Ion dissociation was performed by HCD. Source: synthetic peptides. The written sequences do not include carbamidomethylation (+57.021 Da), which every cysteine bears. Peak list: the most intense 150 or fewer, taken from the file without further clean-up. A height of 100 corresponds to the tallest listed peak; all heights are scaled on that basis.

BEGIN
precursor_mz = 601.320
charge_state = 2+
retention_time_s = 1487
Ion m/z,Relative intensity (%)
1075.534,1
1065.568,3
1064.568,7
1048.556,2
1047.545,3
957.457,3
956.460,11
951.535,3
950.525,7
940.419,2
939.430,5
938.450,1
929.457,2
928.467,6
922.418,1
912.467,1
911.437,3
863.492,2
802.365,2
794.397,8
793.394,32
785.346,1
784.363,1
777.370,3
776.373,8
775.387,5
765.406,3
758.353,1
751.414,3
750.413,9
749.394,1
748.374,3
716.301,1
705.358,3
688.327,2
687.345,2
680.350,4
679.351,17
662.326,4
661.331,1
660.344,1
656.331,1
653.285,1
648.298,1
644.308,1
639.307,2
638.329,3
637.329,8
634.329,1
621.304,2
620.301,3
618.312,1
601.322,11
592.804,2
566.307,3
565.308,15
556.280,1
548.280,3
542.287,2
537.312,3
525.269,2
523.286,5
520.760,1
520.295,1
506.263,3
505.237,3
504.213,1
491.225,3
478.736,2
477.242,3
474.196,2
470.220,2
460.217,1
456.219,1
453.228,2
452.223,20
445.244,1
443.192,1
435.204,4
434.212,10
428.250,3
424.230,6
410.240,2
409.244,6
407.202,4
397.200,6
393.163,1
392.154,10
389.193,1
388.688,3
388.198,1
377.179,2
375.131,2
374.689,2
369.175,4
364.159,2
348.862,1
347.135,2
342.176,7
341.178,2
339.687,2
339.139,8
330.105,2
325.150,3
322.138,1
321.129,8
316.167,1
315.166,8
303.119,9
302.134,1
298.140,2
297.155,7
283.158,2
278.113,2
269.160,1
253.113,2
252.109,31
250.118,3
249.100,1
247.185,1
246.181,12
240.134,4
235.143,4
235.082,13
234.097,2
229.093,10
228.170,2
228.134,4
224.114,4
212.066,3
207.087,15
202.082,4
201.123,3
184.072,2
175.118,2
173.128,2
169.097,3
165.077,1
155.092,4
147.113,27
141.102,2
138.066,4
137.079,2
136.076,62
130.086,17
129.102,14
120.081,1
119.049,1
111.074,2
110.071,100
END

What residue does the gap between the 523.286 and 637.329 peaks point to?
gap=114.043; residue=asparagine (N); residue mass=114.043

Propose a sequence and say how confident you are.
HNSIINNYVK
ID confidence: confident, 99%

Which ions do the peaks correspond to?
Imm-H (110.071) | Imm-H M+1 (111.074) | y1-H2O (129.102) | y1-NH3 (130.086) | Imm-Y (136.076) | Imm-Y M+1 (137.079) | y1 (147.113) | int SI-CO (173.128) | int NS-H2O (184.072) | int SI (201.123) | int NS (202.082) | a2 (224.114) | int IN (228.134) | y2-H2O (228.170) | int NN (229.093) | b2-H2O (234.097) | b2-NH3 (235.082) | y2 (246.181) | y2 M+1 (247.185) | int NY-CO (250.118) | b2 (252.109) | b2 M+1 (253.113) | int NY (278.113) | b5^2 (283.158) | int NSI-H2O (297.155) | int NSI (315.166) | int NSI M+1 (316.167) | b3-H2O (321.129) | b3 (339.139) | int INN (342.176) | int NYV (377.179) | b7-H2O^2 (388.198) | b7-NH3^2 (388.688) | b7-NH3^2 M+1 (389.193) | int NNY (392.154) | b7^2 (397.200) | y3 (409.244) | a4 (424.230) | int NSII (428.250) | b4-H2O (434.212) | b4 (452.223) | b4 M+1 (453.228) | b8-NH3^2 (470.220) | b8^2 (478.736) | int NNYV (491.225) | int INNY (505.237) | y4-NH3 (506.263) | y4 (523.286) | a5 (537.312) | b5-NH3 (548.280) | b5 (565.308) | b5 M+1 (566.307) | p-NH3^2 (592.804) | p^2 (601.322) | y5-NH3 (620.301) | y5-NH3 M+1 (621.304) | y5 (637.329) | y5 M+1 (638.329) | b6-NH3 (662.326) | b6 (679.351) | b6 M+1 (680.350) | y6 (750.413) | y6 M+1 (751.414) | b7-H2O (775.387) | b7-NH3 (776.373) | b7-NH3 M+1 (777.370) | b7 (793.394) | b7 M+1 (794.397) | y7 (863.492) | a8 (928.467) | b8-H2O (938.450) | b8-NH3 (939.430) | y8 (950.525) | y8 M+1 (951.535) | b8 (956.460) | b8 M+1 (957.457) | y9-NH3 (1047.545) | y9-NH3 M+1 (1048.556) | y9 (1064.568) | y9 M+1 (1065.568)

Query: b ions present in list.
b2, b3, b4, b5, b6, b7 and b8.

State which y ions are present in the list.
y1, y2, y3, y4, y5, y6, y7, y8 and y9.

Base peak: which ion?
The peak at m/z 110.071 is assigned to Imm-H, which represents the immonium ion of histidine.

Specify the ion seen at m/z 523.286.
Ion y4 is the peak at m/z 523.286: the last 4 residues (NYVK), charge 1+.